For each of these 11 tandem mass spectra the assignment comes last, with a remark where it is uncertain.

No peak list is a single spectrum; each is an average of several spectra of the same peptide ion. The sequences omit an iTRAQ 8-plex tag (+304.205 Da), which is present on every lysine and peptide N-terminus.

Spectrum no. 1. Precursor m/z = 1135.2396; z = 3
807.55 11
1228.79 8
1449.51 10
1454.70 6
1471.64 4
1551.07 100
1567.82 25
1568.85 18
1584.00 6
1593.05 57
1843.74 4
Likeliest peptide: VNMEYGLDPMIGEAIMEAAQEVAEGK
Reliability: 60%
Peak annotations: 807.55 [y5+], 1454.70 [b10+], 1567.82 [b11+], 1568.85 [b11+ iso1]

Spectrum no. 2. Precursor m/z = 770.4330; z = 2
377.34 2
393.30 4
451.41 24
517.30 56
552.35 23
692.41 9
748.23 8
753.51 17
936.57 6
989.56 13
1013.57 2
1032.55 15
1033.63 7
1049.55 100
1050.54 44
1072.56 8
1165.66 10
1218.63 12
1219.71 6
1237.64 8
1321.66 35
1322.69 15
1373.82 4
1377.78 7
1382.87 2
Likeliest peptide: ADNSGPAATK
Reliability: 90%
Peak annotations: 451.41 [y1+], 552.35 [y2+], 692.41 [b4+], 1032.55 [y8-NH3+], 1033.63 [y8-NH3+ iso1], 1049.55 [y8+], 1050.54 [y8+ iso1], 1072.56 [b9-NH3+]

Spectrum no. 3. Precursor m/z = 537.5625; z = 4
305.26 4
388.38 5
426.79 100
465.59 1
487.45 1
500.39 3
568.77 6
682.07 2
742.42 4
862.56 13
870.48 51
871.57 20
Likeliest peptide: ILENAKPLTDPDGR
Reliability: 60%
Peak annotations: 426.79 [y8-H2O++], 870.48 [y8+], 871.57 [y8+ iso1]

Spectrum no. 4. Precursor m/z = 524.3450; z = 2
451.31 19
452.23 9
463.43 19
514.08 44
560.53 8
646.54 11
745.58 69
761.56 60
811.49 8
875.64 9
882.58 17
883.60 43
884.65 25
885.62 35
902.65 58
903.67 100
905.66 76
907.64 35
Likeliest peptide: GTVVVIR
Reliability: 60%
Peak annotations: 463.43 [b2+]

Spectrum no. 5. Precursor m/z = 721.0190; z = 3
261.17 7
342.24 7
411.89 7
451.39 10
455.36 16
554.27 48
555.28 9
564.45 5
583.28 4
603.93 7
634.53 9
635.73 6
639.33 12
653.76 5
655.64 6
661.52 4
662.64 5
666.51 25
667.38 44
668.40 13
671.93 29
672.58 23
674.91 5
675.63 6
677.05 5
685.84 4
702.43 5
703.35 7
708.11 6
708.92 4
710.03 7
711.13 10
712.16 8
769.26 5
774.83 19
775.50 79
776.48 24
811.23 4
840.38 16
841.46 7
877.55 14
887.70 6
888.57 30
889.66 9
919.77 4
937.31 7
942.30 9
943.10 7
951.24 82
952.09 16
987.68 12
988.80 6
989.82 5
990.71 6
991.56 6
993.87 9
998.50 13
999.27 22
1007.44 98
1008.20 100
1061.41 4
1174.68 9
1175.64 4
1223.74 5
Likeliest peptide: GLMSFPLDGNNSTDFIE
Reliability: 90%
Peak annotations: 261.17 [y2+], 583.28 [b8++], 711.13 [y6+], 840.38 [b5+], 841.46 [b5+ iso1], 877.55 [b14++], 951.24 [b15++], 998.50 [b16-H2O++], 1007.44 [b16++]

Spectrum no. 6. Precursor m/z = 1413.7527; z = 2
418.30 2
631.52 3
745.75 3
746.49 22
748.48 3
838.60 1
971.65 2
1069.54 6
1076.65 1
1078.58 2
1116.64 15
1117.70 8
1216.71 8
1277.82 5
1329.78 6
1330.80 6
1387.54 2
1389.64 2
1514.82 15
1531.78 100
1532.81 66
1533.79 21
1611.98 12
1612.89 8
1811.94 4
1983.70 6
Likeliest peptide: LVNDVGDVVNSDPEVNEYLK
Reliability: 90%
Peak annotations: 418.30 [b1+], 631.52 [b3+], 746.49 [b4+], 838.60 [y4-H2O+], 1069.54 [y6+], 1116.64 [b8+], 1117.70 [b8+ iso1], 1277.82 [y8-H2O+], 1329.78 [b10+], 1330.80 [b10+ iso1], 1514.82 [b12-NH3+], 1531.78 [b12+], 1532.81 [b12+ iso1], 1611.98 [y11+], 1612.89 [y11+ iso1]

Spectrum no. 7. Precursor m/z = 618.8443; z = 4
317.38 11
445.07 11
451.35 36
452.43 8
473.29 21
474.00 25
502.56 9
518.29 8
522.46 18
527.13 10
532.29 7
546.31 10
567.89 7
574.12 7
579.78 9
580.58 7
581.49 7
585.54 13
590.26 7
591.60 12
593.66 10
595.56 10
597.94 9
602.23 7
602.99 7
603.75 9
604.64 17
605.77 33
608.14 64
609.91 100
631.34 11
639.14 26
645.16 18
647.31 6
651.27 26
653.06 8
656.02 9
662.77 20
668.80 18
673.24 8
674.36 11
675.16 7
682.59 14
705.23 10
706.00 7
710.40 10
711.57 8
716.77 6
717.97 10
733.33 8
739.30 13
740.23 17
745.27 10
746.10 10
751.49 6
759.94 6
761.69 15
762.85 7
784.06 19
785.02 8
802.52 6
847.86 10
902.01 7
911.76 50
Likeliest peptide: SASTPSAFQSLGEAVAAAAK
Reliability: 90%
Peak annotations: 451.35 [y1+], 452.43 [y1+ iso1], 522.46 [y2+], 532.29 [b3-H2O+], 602.99 [y10++], 651.27 [b4+], 710.40 [y12++], 784.06 [y13++], 911.76 [y16++]

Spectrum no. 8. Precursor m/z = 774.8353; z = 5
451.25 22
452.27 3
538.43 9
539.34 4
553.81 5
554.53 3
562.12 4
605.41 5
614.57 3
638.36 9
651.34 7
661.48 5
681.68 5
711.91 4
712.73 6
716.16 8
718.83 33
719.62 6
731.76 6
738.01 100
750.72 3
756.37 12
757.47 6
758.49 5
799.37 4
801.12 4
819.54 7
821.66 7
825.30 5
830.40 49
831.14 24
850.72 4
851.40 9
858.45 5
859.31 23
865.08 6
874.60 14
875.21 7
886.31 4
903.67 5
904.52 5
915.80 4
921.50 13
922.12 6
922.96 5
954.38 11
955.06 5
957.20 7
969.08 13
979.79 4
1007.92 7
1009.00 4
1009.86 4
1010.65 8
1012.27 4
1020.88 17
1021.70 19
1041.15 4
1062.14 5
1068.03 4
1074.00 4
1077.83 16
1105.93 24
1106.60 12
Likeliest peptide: FIDNTDPAGIDHQIAQLGPELASTLVVVISK
Reliability: 99%
Peak annotations: 451.25 [y1+], 538.43 [y2+], 539.34 [y2+ iso1], 651.34 [y3+], 830.40 [y13++], 859.31 [y14++], 921.50 [b14++], 954.38 [y25+++], 957.20 [b15++], 979.79 [y16++], 1010.65 [b6+], 1077.83 [b17++], 1105.93 [b18++]

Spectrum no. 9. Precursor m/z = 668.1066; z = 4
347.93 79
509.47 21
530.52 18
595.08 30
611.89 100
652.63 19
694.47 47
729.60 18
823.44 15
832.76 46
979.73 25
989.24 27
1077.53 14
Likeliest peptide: SNQGSDLAELQPASEGSPLLVPR
Reliability: 60%
Peak annotations: 347.93 [y6++], 611.89 [y12++], 694.47 [y6+], 823.44 [y16-H2O++], 832.76 [y16++], 979.73 [b17-H2O++], 1077.53 [b8+]

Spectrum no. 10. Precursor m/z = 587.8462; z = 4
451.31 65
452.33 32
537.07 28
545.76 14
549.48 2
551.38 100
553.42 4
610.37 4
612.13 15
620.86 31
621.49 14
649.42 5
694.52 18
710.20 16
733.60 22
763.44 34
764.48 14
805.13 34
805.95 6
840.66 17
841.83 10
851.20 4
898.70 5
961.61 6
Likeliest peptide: FVPDPTFEEVKK
Reliability: 99%
Peak annotations: 451.31 [y1+], 545.76 [b7-H2O++], 551.38 [b2+], 610.37 [b8-H2O++], 620.86 [y5++], 694.52 [y6++], 733.60 [b10++], 763.44 [b4+], 764.48 [b4+ iso1], 851.20 [y9++], 961.61 [b6+]

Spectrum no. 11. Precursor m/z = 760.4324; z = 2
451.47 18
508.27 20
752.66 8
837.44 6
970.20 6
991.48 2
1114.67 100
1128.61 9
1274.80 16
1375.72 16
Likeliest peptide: TALFNYLFAR
Reliability: 60%
Peak annotations: 1114.67 [y9+], 1274.80 [b8+]

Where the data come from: The sample was obtained from Arabidopsis thaliana. Peptide fragmentation: CID. The fragment scans are low resolution (about ±0.5 m/z).